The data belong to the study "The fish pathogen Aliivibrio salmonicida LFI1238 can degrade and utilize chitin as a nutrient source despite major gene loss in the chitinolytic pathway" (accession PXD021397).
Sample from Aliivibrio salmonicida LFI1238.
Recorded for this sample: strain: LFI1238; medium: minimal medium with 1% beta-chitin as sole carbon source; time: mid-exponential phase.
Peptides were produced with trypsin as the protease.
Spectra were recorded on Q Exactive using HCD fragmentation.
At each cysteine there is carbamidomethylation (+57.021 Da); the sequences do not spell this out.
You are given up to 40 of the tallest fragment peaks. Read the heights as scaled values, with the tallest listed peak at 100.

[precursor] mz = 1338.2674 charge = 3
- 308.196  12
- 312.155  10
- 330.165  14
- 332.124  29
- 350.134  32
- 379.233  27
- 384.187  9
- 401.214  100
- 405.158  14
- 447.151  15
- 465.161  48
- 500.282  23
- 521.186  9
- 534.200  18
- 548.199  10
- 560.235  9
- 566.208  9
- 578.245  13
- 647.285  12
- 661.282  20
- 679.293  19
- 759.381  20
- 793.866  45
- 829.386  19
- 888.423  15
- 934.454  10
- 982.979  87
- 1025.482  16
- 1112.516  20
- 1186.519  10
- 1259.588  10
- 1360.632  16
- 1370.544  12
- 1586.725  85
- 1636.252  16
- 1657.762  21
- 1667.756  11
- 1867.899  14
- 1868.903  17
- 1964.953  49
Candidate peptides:
1. DSFDLTPFCELGYNM(ox)NQPPLAPETFSHECVVPER	probable, 90%
Calculated mass: 4011.7754 Da
Intensity explained: 93%
Cleavages seen: 16 of 33
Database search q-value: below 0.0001
From protein: GlcNAc-binding protein A (gbpA, B6EQB6)
Protein positions: 145-178
Organism: Aliivibrio salmonicida
Observed mass: 4011.780 Da
Ion assignments: 401.214 y3 | 982.979 y17(2+) | 1586.725 y13 | 1964.953 y17 | 465.161 b4 | 793.866 y13(2+) | 350.134 b3 | 332.124 b3-18 | 379.233 int PPLA | 500.282 y4 | 1657.762 y14 | 1112.516 y9 | 759.381 y6 | 661.282 b6-18 | 829.386 y14(2+) | 679.293 b6 | 534.200 int PFCE | 1868.903 y16 isotope | 1025.482 y8 | 1360.632 y11 | 447.151 b4-18 | 888.423 y7 | 330.165 int DLT | 405.158 int PFC | 1867.899 y16 | 578.245 b5 | 308.196 int PPL | 647.285 int PFCEL | 1667.756 y28(2+) | 312.155 int DLT-18 | 1259.588 y10 | 934.454 y16(2+) | 384.187 y3-17 | 560.235 b5-18